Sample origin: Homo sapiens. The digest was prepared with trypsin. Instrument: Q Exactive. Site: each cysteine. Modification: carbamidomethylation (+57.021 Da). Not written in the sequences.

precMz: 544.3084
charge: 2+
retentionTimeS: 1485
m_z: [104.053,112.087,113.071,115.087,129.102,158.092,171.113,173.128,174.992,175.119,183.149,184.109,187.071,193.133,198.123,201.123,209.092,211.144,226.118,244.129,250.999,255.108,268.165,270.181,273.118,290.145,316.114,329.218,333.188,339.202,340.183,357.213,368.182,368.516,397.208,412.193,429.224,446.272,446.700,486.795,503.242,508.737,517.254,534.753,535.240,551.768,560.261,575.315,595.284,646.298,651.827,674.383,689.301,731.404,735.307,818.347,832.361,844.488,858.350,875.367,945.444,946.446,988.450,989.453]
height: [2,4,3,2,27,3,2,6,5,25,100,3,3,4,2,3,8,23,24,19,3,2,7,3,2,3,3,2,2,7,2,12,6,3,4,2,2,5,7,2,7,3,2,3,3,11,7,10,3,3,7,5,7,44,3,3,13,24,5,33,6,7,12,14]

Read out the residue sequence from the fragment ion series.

The 2+ precursor ion, m/z 544.3084, has neutral mass 1086.602 Da.

The y ladder begins at 19.018 (water plus a proton) and is read from the C-terminus:
y1 175.119: +156.101 = R
y3 333.188: +158.069 = perhaps A + S, or G + T (order unknown)
y4 446.272: +113.084 = L/I
y5 575.315: +129.043 = E
y6 674.383: +99.068 = V
y7 731.404: +57.021 = G
y8 844.488: +113.084 = L/I
MH+ exceeds the last y ion by 243.12, corresponding to perhaps D + K, or R + S (order unknown)

b series, read from the N-terminus, beginning at a proton (1.007):
b2 244.129: +243.122 = perhaps D + K, or R + S (order unknown)
b3 357.213: +113.084 = L/I

That gives {243.122}LGVEL{158.069}R; these steps do not settle the rest. I and L are not distinguished.

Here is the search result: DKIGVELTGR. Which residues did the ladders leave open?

DK accounts for the 243.122 gap (calc. 243.122).
TG accounts for the 158.069 gap (calc. 158.069).
Calculated mass 1086.603 Da; observed 1086.602 Da.

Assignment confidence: 0.99
Peak identities: 731.404 is y7+ | 175.119 is y1+ | 844.488 is y8+ | 226.118 is b2-H2O+ | 244.129 is b2+ | 357.213 is b3+ | 575.315 is y5+ | 339.202 is b3-H2O+ | 674.383 is y6+ | 446.272 is y4+ | 112.087 is imm R-NH3 | 397.208 is b4-NH3+ | 270.181 is internal IGV | 158.092 is y1-NH3+ | 329.218 is a3+ | 333.188 is y3+ | 486.795 is y9++ | 340.183 is b3-NH3+